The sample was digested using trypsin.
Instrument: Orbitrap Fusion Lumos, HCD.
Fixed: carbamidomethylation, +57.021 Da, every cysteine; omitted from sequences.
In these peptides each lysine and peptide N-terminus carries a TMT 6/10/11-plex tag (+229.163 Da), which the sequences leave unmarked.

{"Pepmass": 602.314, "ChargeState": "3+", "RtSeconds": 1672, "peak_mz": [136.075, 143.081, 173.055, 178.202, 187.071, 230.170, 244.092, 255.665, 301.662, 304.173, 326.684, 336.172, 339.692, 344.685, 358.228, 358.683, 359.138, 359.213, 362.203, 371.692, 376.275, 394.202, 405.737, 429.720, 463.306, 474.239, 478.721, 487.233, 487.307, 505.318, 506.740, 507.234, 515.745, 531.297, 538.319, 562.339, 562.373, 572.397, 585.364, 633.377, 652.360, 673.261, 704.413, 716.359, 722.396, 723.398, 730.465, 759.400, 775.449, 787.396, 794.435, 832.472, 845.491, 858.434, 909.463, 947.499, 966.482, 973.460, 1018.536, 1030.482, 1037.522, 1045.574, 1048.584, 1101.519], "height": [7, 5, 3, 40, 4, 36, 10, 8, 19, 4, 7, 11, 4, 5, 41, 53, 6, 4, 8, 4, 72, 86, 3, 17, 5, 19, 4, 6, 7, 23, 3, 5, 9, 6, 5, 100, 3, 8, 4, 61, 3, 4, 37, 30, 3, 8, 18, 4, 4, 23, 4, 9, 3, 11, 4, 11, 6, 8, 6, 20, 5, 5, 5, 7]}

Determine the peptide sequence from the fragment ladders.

The precursor has m/z 602.314 and charge 3+, which gives a neutral mass of 1803.920 Da.

From the C-terminus, the y series, with water plus one proton (19.018) as its origin:
y1 376.275: +357.257 = K(+229.16)
y2 505.318: +129.043 = E
y3 562.339: +57.021 = G
y4 633.377: +71.038 = A
y5 704.413: +71.036 = A
y6 775.449: +71.036 = A
y7 832.472: +57.023 = G
y8 947.499: +115.027 = D
y9 1018.536: +71.037 = A
Last y ion to MH+: 786.39 = a stretch of undetermined residues

b-ion ladder, read starting at the N-terminus, from a single proton (1.007):
b1 358.228: +357.221 = Q with the terminal +229.16
b(n) 716.359: +358.131 = a stretch of undetermined residues
b(n) 787.396: +71.037 = A
b(n) 858.434: +71.038 = A
b(n) 973.460: +115.026 = D
b(n) 1030.482: +57.022 = G
b(n) 1101.519: +71.037 = A

Reading, N- to C-terminus: Q{358.131}AADGAAAGEK (unresolved stretches are given as masses).

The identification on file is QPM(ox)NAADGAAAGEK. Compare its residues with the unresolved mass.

- PM(ox)N: calculated 358.131, observed 358.131
Total: 1803.919 Da calculated, 1803.920 Da from the precursor.

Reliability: confident, 99%
Peak labels: 143.08: internal AA, 173.06: internal DG, 187.07: internal AD, 230.17: cleaved tag, 244.09: internal ADG, 358.23: b1, 359.14: internal PM(ox)N, 376.28: y1, 487.31: y2-H2O, 505.32: y2, 538.32: b3-CH4SO, 562.34: y3, 633.38: y4, 652.36: b4-CH4SO, 704.41: y5, 716.36: b4, 723.40: b5-CH4SO, 759.40: a5, 775.45: y6, 787.40: b5, 794.44: b6-CH4SO, 832.47: y7, 858.43: b6, 909.46: b7-CH4SO, 947.50: y8, 966.48: b8-CH4SO, 973.46: b7, 1018.54: y9, 1030.48: b8, 1037.52: b9-CH4SO, 1101.52: b9